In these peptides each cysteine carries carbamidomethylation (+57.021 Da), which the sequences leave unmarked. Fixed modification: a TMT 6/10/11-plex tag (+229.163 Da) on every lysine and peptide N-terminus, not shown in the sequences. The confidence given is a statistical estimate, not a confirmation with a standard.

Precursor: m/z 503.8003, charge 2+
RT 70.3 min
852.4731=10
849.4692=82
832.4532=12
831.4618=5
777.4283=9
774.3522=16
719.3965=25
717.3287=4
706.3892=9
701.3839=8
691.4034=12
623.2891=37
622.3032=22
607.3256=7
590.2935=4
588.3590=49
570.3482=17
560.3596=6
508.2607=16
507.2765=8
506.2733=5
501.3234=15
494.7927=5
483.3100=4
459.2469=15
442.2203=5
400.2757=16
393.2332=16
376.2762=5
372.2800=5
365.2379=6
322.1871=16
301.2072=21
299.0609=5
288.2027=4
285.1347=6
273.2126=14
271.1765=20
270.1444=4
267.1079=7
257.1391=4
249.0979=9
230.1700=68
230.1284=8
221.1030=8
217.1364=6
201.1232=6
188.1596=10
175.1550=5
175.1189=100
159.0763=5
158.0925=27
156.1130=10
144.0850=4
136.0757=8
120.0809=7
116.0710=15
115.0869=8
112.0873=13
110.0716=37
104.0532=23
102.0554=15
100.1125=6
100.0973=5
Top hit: AVTSMLR
Est. probability: 0.99
Theoretical neutral mass: 1005.5844 Da | Precursor mass error: +1.6 ppm | Measured neutral mass: 1005.586 Da | Order not fixed by the main ion series: none
Ions assigned: 175.1189: y1, 288.2027: y2, 506.2733: y4, 607.3256: y5, 706.3892: y6, 301.2072: b1, 400.2757: b2, 501.3234: b3, 588.3590: b4, 719.3965: b5, 158.0925: y1-NH3, 271.1765: y2-NH3, 590.2935: y5-NH3, 483.3100: b3-H2O, 570.3482: b4-H2O, 701.3839: b5-H2O, 273.2126: a1, 372.2800: a2, 560.3596: a4, 691.4034: a5, 494.7927: precursor-H2O(2+), 104.0532: imm M, 112.0873: imm R-NH3, 230.1700: tag ion

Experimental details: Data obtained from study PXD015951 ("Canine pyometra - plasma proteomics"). Derived from Canis lupus familiaris. Lithium-heparin plasma; BCA, reduction (DTT), alkylation (IAA), acetone precipitation, trypsin digestion; TMT sixplex labelling with pooled internal standard at 126; nanoLC C18 50 cm, 120 min gradient; Q Exactive Plus DDA Top8 positive mode, HCD. Sample conditions: material: blood plasma. The digestion used trypsin. Run on Q Exactive Plus.